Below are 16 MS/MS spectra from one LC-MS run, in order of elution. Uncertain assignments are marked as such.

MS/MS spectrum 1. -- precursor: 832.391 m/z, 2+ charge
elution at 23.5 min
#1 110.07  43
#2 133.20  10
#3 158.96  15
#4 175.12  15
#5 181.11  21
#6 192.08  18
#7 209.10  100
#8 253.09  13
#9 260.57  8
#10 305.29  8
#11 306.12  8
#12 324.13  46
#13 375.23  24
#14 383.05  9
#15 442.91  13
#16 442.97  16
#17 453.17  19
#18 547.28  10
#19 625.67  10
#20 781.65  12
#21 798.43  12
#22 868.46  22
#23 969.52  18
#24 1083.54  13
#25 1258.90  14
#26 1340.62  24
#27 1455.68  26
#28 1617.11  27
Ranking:
* AHDEQNTAHIGDTVR | 99%
Annotated peaks: y1 +R at 175.12 | y3 +TV at 375.23 | y5 +GD at 547.28 | y8 +AHI at 868.46 | y9 +T at 969.52 | y10 +N at 1083.54 | y13 +DEQ at 1455.68 | b2 +AH at 209.10 | b3 +D at 324.13 | b4 +E at 453.17 | b3-H2O at 306.12 | a2 at 181.11 | int. HD at 253.09 | H immonium at 110.07

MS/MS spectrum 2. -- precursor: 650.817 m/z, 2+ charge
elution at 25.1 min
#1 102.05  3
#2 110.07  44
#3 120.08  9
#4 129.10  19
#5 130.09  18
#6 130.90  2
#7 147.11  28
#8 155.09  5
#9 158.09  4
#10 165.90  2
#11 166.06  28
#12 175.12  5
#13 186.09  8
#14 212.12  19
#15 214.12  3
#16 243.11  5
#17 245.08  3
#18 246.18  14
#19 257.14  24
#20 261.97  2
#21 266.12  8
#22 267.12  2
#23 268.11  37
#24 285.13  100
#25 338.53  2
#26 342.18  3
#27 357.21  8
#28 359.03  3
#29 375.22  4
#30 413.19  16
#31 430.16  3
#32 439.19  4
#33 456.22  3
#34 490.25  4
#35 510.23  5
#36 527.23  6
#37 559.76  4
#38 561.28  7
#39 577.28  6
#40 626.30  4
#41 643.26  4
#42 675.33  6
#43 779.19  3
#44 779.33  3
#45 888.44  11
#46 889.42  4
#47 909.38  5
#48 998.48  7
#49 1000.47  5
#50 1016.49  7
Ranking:
* FHQNVNADEVK | 99%
Annotated peaks: y1 +K at 147.11 | y2 +V at 246.18 | y3 +E at 375.22 | y4 +D at 490.25 | y5 +A at 561.28 | y6 +N at 675.33 | y8 +NV at 888.44 | y9 +Q at 1016.49 | y10++ +H at 577.28 | b2 +FH at 285.13 | b3 +Q at 413.19 | b4 +N at 527.23 | b5 +V at 626.30 | y1-H2O at 129.10 | y1-NH3 at 130.09 | y3-H2O at 357.21 | y9-H2O at 998.48 | b2-H2O at 267.12 | b8-NH3 at 909.38 | a2 at 257.14 | int. NA-CO at 158.09 | int. NA at 186.09 | int. NV at 214.12 | int. QN at 243.11 | int. DE at 245.08 | int. HQ at 266.12 | int. QNV at 342.18 | int. NADE at 430.16 | int. QNVN at 456.22 | E immonium at 102.05 | H immonium at 110.07 | F immonium at 120.08

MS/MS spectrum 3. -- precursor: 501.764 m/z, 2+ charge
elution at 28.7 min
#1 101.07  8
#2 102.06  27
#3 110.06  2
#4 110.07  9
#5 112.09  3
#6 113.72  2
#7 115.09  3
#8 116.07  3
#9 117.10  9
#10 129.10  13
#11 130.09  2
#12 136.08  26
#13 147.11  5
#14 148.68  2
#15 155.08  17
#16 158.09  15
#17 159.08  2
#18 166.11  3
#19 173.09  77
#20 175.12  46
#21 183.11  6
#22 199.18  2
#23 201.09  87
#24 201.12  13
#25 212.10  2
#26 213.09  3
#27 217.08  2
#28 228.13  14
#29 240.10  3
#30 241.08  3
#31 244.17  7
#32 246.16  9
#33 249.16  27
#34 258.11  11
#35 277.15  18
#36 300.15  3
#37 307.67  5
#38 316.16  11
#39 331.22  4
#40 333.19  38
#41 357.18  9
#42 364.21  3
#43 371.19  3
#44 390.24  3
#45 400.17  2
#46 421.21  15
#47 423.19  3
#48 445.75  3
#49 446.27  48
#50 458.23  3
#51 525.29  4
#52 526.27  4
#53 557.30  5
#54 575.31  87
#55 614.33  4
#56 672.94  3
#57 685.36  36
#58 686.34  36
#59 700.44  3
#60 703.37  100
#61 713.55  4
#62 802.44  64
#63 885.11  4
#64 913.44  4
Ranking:
* AEVQEISAR | 99%
Annotated peaks: y1 +R at 175.12 | y2 +A at 246.16 | y3 +S at 333.19 | y4 +I at 446.27 | y5 +E at 575.31 | y6 +Q at 703.37 | y7 +V at 802.44 | b2 +AE at 201.09 | b3 +V at 300.15 | y1-NH3 at 158.09 | y3-NH3 at 316.16 | y5-H2O at 557.30 | y6-H2O at 685.36 | y6-NH3 at 686.34 | a2 at 173.09 | int. SA at 159.08 | int. IS-H2O at 183.11 | int. IS at 201.12 | int. VQ at 228.13 | int. QE-H2O at 240.10 | int. QE at 258.11 | int. EVQ at 357.18 | int. QEI at 371.19 | Q immonium at 101.07 | E immonium at 102.06 | R-NH3 immonium at 112.09

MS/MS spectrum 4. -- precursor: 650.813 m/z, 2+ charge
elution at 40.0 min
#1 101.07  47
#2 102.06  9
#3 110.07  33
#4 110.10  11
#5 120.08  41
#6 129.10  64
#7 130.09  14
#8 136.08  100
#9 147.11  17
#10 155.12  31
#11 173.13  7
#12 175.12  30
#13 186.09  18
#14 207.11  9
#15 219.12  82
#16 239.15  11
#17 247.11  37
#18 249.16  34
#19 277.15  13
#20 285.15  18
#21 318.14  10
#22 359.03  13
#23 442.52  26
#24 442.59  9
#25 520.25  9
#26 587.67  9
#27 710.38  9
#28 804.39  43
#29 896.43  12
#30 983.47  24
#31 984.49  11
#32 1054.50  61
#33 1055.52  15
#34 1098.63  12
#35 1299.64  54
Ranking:
* M[Oxidation]VASGEFSTISR | 90%
Annotated peaks: y1 +R at 175.12 | y6 at 710.38 | y8 +GE at 896.43 | y9 +S at 983.47 | y10 +A at 1054.50 | b2 +M[Oxidation]V at 247.11 | b3 +A at 318.14 | a2 at 219.12 | E immonium at 102.06 | F immonium at 120.08

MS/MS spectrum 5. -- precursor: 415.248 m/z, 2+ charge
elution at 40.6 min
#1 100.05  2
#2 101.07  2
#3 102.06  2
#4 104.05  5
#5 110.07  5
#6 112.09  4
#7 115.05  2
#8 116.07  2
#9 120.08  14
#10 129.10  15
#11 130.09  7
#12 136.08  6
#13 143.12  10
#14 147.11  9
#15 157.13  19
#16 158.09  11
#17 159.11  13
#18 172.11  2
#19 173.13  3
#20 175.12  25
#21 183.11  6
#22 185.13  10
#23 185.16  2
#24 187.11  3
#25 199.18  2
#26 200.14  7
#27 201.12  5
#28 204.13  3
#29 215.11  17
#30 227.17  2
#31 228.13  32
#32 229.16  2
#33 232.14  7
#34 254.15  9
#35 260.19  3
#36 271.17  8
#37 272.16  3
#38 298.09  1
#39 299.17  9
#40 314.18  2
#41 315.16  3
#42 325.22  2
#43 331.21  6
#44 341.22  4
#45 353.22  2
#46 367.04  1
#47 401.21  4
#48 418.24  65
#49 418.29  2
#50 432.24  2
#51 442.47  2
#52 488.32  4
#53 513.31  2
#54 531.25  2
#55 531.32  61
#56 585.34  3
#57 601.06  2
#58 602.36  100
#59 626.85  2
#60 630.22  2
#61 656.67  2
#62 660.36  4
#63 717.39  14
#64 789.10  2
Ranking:
* GGIALSVGR | 99%
Annotated peaks: y1 +R at 175.12 | y2 +G at 232.14 | y3 +V at 331.21 | y4 +S at 418.24 | y5 +L at 531.32 | y6 +A at 602.36 | b2 +GG at 115.05 | b3 +I at 228.13 | b4 +A at 299.17 | y1-NH3 at 158.09 | y2-NH3 at 215.11 | y3-NH3 at 314.18 | y4-NH3 at 401.21 | y5-H2O at 513.31 | a3 at 200.14 | a4 at 271.17 | int. IA-CO at 157.13 | int. SV-CO at 159.11 | int. LS-CO at 173.13 | int. LS-H2O at 183.11 | int. IA at 185.13 | int. SV at 187.11 | int. LS at 201.12 | int. ALS-H2O at 254.15 | int. ALS at 272.16 | R-NH3 immonium at 112.09

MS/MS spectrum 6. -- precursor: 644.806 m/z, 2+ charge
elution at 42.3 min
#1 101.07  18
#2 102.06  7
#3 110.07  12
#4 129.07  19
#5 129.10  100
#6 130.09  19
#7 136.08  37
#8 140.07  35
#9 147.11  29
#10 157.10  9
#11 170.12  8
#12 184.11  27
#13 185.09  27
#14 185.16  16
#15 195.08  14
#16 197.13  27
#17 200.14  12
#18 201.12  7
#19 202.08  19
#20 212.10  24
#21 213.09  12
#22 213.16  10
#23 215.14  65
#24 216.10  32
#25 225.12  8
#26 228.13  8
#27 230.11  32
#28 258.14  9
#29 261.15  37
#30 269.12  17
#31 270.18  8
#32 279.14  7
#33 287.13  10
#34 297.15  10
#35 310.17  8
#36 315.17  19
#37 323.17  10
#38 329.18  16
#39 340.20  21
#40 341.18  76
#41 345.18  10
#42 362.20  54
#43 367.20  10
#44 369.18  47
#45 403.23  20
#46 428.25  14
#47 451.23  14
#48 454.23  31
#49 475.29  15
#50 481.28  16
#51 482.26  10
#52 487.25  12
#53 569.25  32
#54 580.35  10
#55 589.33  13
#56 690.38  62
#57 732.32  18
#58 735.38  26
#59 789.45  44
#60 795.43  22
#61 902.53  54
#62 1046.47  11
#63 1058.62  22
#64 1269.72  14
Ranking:
* EISNLYDSGYK | 99%
Annotated peaks: y1 +K at 147.11 | y2 +Y at 310.17 | y3 +G at 367.20 | y4 +S at 454.23 | y5 +D at 569.25 | y6 +Y at 732.32 | y9 +SNL at 1046.47 | y1-H2O at 129.10 | y1-NH3 at 130.09 | b2-H2O at 225.12 | a1 at 102.06 | a2 at 215.14 | Y immonium at 136.08
Further peaks fit a co-eluting peptide: QTGVLVTNITNK (2+), giving b2 at 230.11 | y2 at 261.15 | b3 at 287.13 | y3 at 362.20 | y4 at 475.29 | y5 at 589.33 | y6 at 690.38 | y7 at 789.45 | y8 at 902.53 | y10 at 1058.62

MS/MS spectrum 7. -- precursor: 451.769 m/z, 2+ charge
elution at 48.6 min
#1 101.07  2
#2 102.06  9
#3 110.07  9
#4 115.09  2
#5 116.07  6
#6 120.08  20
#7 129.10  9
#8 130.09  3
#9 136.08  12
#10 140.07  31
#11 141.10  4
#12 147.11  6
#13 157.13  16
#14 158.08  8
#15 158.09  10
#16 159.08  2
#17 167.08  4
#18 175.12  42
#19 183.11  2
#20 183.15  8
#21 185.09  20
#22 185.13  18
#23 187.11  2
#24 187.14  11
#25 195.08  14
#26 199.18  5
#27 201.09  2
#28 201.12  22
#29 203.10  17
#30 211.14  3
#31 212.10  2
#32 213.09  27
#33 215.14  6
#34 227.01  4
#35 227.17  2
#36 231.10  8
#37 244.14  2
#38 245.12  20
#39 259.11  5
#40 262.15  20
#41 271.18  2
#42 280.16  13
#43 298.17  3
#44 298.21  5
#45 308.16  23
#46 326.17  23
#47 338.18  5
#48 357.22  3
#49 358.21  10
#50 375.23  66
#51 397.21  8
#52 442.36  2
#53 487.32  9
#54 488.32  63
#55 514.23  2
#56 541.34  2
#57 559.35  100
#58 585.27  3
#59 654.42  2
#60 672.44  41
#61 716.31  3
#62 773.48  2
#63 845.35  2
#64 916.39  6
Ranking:
* ETLAILSR | 99%
Annotated peaks: y1 +R at 175.12 | y2 +S at 262.15 | y3 +L at 375.23 | y4 +I at 488.32 | y5 +A at 559.35 | y6 +L at 672.44 | y7 +T at 773.48 | b2 +ET at 231.10 | y1-NH3 at 158.09 | y2-H2O at 244.14 | y2-NH3 at 245.12 | y3-H2O at 357.22 | y3-NH3 at 358.21 | y5-H2O at 541.34 | y5-H2O++ at 271.18 | y6-H2O at 654.42 | b2-H2O at 213.09 | b3-H2O at 326.17 | b4-H2O at 397.21 | a1 at 102.06 | a2 at 203.10 | int. LA-CO at 157.13 | int. LS-H2O at 183.11 | int. LA at 185.13 | int. TL-CO at 187.14 | int. IL-CO at 199.18 | int. LS at 201.12 | int. TL at 215.14 | int. IL at 227.17 | int. LAI at 298.21
Further peaks fit a co-eluting peptide: DIPLAEMASHDR (3+), giving y4 at 514.23 | y5 at 585.27 | y6 at 716.31 | y7 at 845.35 | y8 at 916.39

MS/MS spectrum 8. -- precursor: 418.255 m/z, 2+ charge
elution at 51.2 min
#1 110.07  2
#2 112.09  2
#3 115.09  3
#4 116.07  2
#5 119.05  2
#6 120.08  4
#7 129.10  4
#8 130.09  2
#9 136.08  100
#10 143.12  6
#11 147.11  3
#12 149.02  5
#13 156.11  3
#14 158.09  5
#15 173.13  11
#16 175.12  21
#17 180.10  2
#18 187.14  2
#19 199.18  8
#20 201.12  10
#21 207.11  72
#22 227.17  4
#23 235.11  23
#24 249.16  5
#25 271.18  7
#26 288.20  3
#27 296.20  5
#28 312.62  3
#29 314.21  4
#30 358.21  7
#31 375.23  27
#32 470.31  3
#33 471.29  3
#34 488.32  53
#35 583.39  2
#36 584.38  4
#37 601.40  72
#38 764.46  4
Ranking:
* AYLLSIR | 99%
Annotated peaks: y1 +R at 175.12 | y2 +I at 288.20 | y3 +S at 375.23 | y4 +L at 488.32 | y5 +L at 601.40 | y6 +Y at 764.46 | b2 +AY at 235.11 | y1-NH3 at 158.09 | y2-NH3 at 271.18 | y3-NH3 at 358.21 | y4-H2O at 470.31 | y4-NH3 at 471.29 | y5-H2O at 583.39 | y5-NH3 at 584.38 | a2 at 207.11 | int. LS-CO at 173.13 | int. LL-CO at 199.18 | int. LS at 201.12 | int. LL at 227.17 | int. LLS-H2O at 296.20 | int. LLS at 314.21 | R-NH3 immonium at 112.09 | Y immonium at 136.08

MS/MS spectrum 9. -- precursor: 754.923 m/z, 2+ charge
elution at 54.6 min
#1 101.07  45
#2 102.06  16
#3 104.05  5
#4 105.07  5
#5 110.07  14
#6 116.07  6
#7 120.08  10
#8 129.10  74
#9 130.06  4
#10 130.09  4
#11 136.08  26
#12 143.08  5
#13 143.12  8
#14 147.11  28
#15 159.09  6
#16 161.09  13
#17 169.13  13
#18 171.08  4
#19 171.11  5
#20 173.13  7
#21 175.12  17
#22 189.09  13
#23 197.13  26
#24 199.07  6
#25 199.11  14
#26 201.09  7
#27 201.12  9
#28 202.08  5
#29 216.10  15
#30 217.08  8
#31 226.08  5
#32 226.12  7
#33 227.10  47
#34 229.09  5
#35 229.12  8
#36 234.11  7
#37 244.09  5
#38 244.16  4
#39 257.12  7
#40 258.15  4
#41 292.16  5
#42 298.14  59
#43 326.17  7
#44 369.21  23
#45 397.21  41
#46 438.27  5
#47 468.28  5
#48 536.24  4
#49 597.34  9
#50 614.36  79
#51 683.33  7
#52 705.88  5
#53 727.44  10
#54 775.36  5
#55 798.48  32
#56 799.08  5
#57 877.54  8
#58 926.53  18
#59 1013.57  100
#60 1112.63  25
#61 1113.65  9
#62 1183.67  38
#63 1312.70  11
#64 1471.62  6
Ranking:
* VPEAVSQAIPQLTR | 99%
Annotated peaks: y1 +R at 175.12 | y5 at 614.36 | y6 +I at 727.44 | y7 +A at 798.48 | y8 +Q at 926.53 | y9 +S at 1013.57 | y10 +V at 1112.63 | y11 +A at 1183.67 | y12 +E at 1312.70 | b2 +VP at 197.13 | b3 +E at 326.17 | b4 +A at 397.21 | y5-NH3 at 597.34 | a2 at 169.13 | a4 at 369.21 | int. AV-CO at 143.12 | int. AV at 171.11 | int. PE-CO at 199.11 | int. EA at 201.09 | int. SQ at 216.10 | int. PQ at 226.12 | int. PE at 227.10 | int. AVS at 258.15 | int. PEA at 298.14 | Q immonium at 101.07 | E immonium at 102.06

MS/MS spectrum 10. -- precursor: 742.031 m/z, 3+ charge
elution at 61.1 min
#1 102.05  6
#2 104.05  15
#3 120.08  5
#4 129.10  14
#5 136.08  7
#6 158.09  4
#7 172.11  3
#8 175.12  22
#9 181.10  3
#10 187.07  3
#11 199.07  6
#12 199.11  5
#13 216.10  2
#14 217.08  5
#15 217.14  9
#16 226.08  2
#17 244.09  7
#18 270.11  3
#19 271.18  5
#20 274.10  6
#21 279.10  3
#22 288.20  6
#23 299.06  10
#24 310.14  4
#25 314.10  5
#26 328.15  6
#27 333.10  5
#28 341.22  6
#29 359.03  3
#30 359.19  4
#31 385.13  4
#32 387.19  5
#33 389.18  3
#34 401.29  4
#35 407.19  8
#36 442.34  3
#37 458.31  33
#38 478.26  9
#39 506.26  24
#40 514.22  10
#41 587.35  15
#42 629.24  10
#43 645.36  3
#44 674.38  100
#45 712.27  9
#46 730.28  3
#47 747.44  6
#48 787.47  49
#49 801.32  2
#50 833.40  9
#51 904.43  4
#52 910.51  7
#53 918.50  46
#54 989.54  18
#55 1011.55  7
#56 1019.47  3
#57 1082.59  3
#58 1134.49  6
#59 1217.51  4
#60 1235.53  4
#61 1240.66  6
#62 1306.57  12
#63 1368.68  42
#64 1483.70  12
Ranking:
* KYDVPTEADDTAMISEGLLR | 99%
Annotated peaks: y1 +R at 175.12 | y2 +L at 288.20 | y3 +L at 401.29 | y4 +G at 458.31 | y5 +E at 587.35 | y6 +S at 674.38 | y7 +I at 787.47 | y8 +M at 918.50 | y9 +A at 989.54 | b3 +KYD at 407.19 | b4 +V at 506.26 | b7 +PTE at 833.40 | b8 +A at 904.43 | b9 +D at 1019.47 | b10 +D at 1134.49 | b11 +T at 1235.53 | b12 +A at 1306.57 | y1-NH3 at 158.09 | y2-NH3 at 271.18 | b3-H2O at 389.18 | a4 at 478.26 | int. PT-H2O at 181.10 | int. AD at 187.07 | int. DT-H2O at 199.07 | int. PT at 199.11 | int. DT at 217.08 | int. SEG at 274.10 | int. YD at 279.10 | int. PTE-H2O at 310.14 | int. PTE at 328.15 | int. ISEG at 387.19 | int. PTEADD at 629.24 | E immonium at 102.05 | M immonium at 104.05 | Y immonium at 136.08

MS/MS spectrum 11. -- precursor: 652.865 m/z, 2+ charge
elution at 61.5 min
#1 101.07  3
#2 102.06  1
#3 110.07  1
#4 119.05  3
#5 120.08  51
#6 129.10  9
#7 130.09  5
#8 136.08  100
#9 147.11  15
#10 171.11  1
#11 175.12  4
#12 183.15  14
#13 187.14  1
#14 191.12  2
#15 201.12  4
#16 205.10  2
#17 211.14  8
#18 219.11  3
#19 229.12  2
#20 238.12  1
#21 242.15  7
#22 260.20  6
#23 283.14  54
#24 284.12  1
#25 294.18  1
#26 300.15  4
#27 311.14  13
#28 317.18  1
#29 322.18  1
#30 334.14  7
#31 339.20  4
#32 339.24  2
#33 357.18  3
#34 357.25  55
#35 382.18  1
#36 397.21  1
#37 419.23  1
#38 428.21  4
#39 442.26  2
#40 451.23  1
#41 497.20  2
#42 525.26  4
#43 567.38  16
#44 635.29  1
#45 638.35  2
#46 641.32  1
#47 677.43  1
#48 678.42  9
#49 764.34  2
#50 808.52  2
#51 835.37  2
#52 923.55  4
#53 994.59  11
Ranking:
* YFADIQPIPLK | 99%
Annotated peaks: y1 +K at 147.11 | y2 +L at 260.20 | y3 +P at 357.25 | y5 +PI at 567.38 | y7 +IQ at 808.52 | y8 +D at 923.55 | y9 +A at 994.59 | b2 +YF at 311.14 | b3 +A at 382.18 | b4 +D at 497.20 | y1-H2O at 129.10 | y1-NH3 at 130.09 | y3-H2O at 339.24 | y6-NH3 at 678.42 | a2 at 283.14 | int. PI-CO at 183.15 | int. FA-CO at 191.12 | int. DI-CO at 201.12 | int. PI at 211.14 | int. FA at 219.11 | int. DI at 229.12 | int. IQ at 242.15 | int. ADI at 300.15 | int. FAD at 334.14 | int. IQP at 339.20 | int. DIQ at 357.18 | int. ADIQ at 428.21 | Q immonium at 101.07 | F immonium at 120.08 | Y immonium at 136.08

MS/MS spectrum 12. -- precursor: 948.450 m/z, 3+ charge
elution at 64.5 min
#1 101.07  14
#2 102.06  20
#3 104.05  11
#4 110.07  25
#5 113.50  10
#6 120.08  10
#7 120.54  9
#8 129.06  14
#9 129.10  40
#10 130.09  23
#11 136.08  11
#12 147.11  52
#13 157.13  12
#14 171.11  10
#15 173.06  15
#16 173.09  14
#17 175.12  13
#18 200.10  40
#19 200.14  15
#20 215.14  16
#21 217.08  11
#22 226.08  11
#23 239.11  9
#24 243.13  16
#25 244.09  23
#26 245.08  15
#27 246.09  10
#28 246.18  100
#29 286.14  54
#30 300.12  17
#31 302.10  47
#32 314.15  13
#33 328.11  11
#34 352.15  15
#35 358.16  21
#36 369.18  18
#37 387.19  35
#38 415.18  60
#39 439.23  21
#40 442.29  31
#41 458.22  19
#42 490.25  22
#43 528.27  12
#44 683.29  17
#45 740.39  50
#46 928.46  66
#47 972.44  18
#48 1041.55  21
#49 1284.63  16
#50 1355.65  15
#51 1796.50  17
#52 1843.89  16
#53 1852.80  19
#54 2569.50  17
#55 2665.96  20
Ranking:
* IGDELAQNMSETAGAANEISTHIEDVK | 90%
Annotated peaks: y1 +K at 147.11 | y2 +V at 246.18 | y4 +ED at 490.25 | y6 +HI at 740.39 | y8 +ST at 928.46 | y9 +I at 1041.55 | y11 +NE at 1284.63 | y12 +A at 1355.65 | b2 +IG at 171.11 | b3 +D at 286.14 | b4 +E at 415.18 | b5 +L at 528.27 | b9 at 972.44 | y1-H2O at 129.10 | y1-NH3 at 130.09 | a4 at 387.19 | int. AG at 129.06 | int. GD at 173.06 | int. TA at 173.09 | int. AQ at 200.10 | int. EL-CO at 215.14 | int. SE at 217.08 | int. NE-H2O at 226.08 | int. TH at 239.11 | int. EL at 243.13 | int. NE at 244.09 | int. DE at 245.08 | int. NM at 246.09 | int. GDE at 302.10 | int. AQN at 314.15 | int. DEL at 358.16 | int. ISTH at 439.23 | Q immonium at 101.07 | E immonium at 102.06 | M immonium at 104.05 | H immonium at 110.07

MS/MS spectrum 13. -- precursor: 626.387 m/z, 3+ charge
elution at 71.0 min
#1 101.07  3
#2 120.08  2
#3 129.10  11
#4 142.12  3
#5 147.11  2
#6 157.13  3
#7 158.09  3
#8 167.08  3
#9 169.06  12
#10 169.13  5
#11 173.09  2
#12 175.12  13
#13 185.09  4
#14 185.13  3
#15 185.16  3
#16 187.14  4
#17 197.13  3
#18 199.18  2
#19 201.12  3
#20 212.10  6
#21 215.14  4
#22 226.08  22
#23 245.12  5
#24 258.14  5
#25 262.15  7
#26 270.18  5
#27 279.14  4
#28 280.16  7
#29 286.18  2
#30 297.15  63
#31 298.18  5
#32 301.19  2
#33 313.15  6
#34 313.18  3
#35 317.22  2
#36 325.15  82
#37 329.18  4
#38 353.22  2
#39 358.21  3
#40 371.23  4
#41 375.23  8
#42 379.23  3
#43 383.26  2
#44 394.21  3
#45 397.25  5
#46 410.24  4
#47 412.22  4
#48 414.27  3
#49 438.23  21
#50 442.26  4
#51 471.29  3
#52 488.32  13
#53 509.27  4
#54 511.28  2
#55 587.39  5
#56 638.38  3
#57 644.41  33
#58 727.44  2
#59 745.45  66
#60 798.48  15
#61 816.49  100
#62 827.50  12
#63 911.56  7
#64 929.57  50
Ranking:
* LTPVTVLQVVPNTVVAVK | 60%
Annotated peaks: y1 +K at 147.11 | y3 +AV at 317.22 | y8 at 827.50 | b2 +LT at 215.14 | y1-H2O at 129.10 | b2-H2O at 197.13 | a2 at 187.14 | Q immonium at 101.07

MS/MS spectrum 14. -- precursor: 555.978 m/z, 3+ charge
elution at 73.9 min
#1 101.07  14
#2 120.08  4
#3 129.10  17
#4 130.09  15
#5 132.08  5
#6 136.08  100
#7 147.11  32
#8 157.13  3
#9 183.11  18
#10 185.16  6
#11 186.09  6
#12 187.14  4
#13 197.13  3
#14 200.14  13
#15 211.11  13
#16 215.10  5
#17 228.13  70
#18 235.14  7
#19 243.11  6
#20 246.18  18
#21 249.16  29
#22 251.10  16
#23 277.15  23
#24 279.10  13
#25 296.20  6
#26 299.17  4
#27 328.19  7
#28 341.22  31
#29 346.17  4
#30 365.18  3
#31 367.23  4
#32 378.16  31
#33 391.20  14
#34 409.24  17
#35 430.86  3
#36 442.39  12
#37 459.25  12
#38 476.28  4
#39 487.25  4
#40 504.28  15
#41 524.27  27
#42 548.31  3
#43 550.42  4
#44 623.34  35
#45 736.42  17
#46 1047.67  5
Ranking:
* LNLYLANQLVDYVK | 99%
Annotated peaks: y1 +K at 147.11 | y2 +V at 246.18 | y3 +Y at 409.24 | y4 +D at 524.27 | y5 +V at 623.34 | y6 +L at 736.42 | b2 +LN at 228.13 | b3 +L at 341.22 | b4 +Y at 504.28 | y1-H2O at 129.10 | y1-NH3 at 130.09 | b2-NH3 at 211.11 | b4-NH3 at 487.25 | a2 at 200.14 | a4 at 476.28 | int. AN at 186.09 | int. VD at 215.10 | int. NQ at 243.11 | int. LY-CO at 249.16 | int. DY-CO at 251.10 | int. LY at 277.15 | int. DY at 279.10 | int. LAN at 299.17 | int. LVD at 328.19 | int. VDY at 378.16 | int. NLY at 391.20 | Q immonium at 101.07 | Y immonium at 136.08

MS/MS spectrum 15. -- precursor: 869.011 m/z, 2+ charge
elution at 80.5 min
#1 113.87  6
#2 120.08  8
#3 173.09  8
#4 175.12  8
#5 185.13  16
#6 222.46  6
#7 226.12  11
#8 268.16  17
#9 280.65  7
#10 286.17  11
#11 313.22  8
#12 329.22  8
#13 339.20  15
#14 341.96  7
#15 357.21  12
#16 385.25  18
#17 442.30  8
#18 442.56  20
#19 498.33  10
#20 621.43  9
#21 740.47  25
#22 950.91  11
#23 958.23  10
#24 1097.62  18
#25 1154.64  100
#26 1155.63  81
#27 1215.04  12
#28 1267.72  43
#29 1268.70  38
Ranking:
* IATALLGLEDIELPIR | 99%
Annotated peaks: y1 +R at 175.12 | y3 +PI at 385.25 | y4 +L at 498.33 | y6 +IE at 740.47 | y9 +LED at 1097.62 | y10 +G at 1154.64 | y11 +L at 1267.72 | b2 +IA at 185.13 | b3 +T at 286.17 | b4 +A at 357.21 | b3-H2O at 268.16 | b4-H2O at 339.20 | a4 at 329.22 | int. AT at 173.09

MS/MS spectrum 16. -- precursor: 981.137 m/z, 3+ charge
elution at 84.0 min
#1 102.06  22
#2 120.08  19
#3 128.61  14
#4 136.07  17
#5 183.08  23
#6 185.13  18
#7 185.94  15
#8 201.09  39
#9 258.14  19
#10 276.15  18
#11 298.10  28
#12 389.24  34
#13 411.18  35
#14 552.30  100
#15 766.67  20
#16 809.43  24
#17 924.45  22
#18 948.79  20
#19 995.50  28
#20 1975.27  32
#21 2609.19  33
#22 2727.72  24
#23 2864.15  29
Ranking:
* EADLAENLAIASSEAEANFADGTVYIEK | 90%
Annotated peaks: y2 +EK at 276.15 | y3 +I at 389.24 | y4 +Y at 552.30 | y7 +GTV at 809.43 | y8 +D at 924.45 | y9 +A at 995.50 | b2 +EA at 201.09 | y2-H2O at 258.14 | b2-H2O at 183.08 | b3-H2O at 298.10 | b4-H2O at 411.18 | a1 at 102.06 | int. LA at 185.13 | F immonium at 120.08 | Y immonium at 136.07

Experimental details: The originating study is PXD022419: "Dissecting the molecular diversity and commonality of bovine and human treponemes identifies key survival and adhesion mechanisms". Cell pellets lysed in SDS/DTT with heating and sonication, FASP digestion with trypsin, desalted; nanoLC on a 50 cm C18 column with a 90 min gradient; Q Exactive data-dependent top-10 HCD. Experimental condition: material: cell pellet. Protease: trypsin. Which instrument? Q Exactive.